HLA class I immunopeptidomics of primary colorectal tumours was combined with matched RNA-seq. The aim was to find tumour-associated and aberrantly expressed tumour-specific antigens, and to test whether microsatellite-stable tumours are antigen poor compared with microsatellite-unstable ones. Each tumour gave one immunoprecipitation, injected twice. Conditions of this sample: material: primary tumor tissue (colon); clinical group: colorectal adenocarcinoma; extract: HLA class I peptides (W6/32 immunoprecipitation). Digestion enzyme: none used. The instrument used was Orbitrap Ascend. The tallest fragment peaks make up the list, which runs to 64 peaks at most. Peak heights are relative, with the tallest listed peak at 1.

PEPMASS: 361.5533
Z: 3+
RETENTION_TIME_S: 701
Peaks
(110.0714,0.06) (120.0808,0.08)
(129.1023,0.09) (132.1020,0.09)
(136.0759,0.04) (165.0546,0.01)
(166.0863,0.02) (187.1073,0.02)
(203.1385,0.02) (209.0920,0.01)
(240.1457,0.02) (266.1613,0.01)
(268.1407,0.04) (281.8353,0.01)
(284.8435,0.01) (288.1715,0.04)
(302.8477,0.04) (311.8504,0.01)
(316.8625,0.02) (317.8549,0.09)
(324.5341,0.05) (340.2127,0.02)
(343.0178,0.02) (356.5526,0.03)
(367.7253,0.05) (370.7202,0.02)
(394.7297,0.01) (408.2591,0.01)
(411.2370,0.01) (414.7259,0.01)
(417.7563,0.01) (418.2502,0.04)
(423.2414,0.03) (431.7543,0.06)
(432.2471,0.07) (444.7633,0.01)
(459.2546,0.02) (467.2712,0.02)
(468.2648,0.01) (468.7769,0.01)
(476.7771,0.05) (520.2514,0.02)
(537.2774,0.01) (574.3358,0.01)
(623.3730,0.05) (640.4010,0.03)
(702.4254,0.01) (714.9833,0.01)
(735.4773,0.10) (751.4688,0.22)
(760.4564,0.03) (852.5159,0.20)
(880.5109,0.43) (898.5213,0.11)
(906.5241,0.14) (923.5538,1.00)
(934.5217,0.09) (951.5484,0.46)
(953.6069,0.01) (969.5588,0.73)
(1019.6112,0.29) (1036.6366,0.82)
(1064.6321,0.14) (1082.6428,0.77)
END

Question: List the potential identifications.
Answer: (-17.03)-QRKARKEAL
Confidence: high, 99%

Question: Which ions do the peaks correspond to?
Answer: 132.10: y1; 203.14: y2; 240.15: a2; 268.14: b2; 367.73: b6-NH3 2+; 408.26: y7 2+; 431.75: b7-H2O 2+; 432.25: b7-NH3 2+; 467.27: b4; 623.37: b5; 751.47: b6; 852.52: a7; 880.51: b7; 923.55: a8; 934.52: b8-NH3; 951.55: b8; 953.61: y8-H2O; 1082.64: parent

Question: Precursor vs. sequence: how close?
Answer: From the calculated m/z, 361.5525, an error of +2.3 ppm follows.

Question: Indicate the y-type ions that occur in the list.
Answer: y1, y2 and y7.